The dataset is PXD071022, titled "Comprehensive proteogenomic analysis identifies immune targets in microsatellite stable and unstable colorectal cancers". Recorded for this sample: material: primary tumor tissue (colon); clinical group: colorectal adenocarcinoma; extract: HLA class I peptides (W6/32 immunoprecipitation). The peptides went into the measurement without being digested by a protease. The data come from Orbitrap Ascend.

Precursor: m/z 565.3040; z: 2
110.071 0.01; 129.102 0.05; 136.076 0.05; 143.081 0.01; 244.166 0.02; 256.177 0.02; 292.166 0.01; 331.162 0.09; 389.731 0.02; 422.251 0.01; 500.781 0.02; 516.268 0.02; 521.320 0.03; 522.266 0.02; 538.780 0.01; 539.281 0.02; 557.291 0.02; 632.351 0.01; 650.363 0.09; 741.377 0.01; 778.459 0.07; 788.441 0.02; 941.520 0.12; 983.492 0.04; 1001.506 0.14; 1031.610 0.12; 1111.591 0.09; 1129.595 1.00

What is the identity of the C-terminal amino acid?
The residue is lysine (K).

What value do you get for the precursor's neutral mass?
(m/z − 1.00728) × 2 = 1128.593 Da.

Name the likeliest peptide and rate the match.
STYKEAFRK - very strong, 99%

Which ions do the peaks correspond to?
129.102 y1-H2O | 136.076 immonium Y | 389.731 y6++ | 521.320 y4 | 632.351 y5-H2O | 650.363 y5 | 778.459 y6 | 941.520 y7 | 983.492 b8 | 1129.595 p

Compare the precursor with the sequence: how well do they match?
With a calculated m/z of 565.3037, the error comes to +0.6 ppm.

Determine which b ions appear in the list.
b8.

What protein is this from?
Phosphomevalonate kinase (PMVK, Q15126), residues 66 to 74.